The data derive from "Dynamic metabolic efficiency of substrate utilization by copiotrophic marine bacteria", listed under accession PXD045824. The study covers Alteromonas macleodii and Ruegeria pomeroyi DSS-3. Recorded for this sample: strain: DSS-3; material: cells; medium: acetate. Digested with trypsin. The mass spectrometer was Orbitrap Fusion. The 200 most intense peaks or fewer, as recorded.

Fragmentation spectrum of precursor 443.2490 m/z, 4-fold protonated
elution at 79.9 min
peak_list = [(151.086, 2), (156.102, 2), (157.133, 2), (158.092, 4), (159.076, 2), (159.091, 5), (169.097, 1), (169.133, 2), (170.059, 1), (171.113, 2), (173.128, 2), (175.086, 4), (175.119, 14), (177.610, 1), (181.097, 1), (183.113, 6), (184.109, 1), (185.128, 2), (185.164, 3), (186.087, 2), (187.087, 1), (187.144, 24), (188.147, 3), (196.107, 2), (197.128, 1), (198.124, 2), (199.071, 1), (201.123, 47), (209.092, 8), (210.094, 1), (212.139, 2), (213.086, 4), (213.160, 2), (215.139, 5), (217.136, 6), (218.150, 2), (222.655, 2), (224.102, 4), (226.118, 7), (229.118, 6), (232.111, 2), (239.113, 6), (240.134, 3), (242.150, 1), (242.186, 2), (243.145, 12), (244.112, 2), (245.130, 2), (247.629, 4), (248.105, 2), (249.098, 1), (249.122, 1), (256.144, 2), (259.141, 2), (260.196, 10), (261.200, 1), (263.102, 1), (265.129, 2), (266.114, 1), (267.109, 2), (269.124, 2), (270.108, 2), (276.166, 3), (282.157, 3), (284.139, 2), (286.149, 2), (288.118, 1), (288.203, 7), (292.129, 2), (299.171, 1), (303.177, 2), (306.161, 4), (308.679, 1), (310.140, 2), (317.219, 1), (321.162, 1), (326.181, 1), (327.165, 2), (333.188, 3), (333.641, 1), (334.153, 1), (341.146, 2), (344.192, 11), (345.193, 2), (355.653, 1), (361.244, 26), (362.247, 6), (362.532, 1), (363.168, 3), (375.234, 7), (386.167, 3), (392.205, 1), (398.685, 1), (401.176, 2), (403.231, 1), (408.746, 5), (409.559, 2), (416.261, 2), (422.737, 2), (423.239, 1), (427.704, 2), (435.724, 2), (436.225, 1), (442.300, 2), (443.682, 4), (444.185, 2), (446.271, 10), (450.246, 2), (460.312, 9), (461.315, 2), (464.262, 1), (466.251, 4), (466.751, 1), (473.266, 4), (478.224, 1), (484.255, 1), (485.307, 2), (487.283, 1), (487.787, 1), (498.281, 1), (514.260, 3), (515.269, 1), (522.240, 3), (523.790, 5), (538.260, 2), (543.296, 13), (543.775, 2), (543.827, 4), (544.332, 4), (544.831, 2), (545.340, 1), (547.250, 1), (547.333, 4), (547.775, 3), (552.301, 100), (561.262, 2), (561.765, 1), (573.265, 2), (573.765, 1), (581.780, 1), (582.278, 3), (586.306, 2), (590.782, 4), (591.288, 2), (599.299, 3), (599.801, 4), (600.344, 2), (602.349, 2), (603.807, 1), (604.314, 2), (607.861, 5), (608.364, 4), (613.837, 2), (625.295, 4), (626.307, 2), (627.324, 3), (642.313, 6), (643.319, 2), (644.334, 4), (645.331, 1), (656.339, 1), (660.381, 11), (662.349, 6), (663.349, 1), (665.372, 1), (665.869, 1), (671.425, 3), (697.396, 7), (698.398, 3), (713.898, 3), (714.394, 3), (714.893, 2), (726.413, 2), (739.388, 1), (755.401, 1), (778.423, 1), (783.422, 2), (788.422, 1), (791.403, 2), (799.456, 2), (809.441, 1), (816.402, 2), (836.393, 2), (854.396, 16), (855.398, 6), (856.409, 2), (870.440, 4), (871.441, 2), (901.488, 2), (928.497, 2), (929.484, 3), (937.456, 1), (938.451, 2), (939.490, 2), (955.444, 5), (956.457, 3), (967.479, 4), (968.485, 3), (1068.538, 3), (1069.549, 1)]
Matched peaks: 260.196 (y2), 361.244 (y3), 460.312 (y4), 487.283 (y8^2), 543.827 (y9^2), 607.861 (y10^2), 665.372 (y11^2), 713.898 (y12^2), 243.145 (b2), 344.192 (b3), 599.299 (b10^2), 242.186 (y2-18), 442.300 (y4-18), 799.456 (y7-18), 226.118 (b2-17), 326.181 (b3-18), 327.165 (b3-17), 538.260 (b5-18), 334.153 (b6-17^2), 590.782 (b10-17^2), 261.200 (y2 13C), 345.193 (b3 13C), 362.247 (y3 13C), 461.315 (y4 13C), 487.787 (y8^2 13C), 544.332 (y9^2 13C), 544.831 (y9^2 13C2), 591.288 (b10-17^2 13C), 599.801 (b10^2 13C), 608.364 (y10^2 13C), 665.869 (y11^2 13C), 714.394 (y12^2 13C), 714.893 (y12^2 13C2)
Putative IDs:
1. NKTPDQLREDLVTLK, probability 99%
Elemental formula: C76H132N22O26; Monoisotopic mass: 1768.9683 Da; Bond coverage: 10 of 14; Source protein: Large ribosomal subunit protein uL29 (rpmC, Q5LW50); Residues: 8-22; Observed mass: 1768.967 Da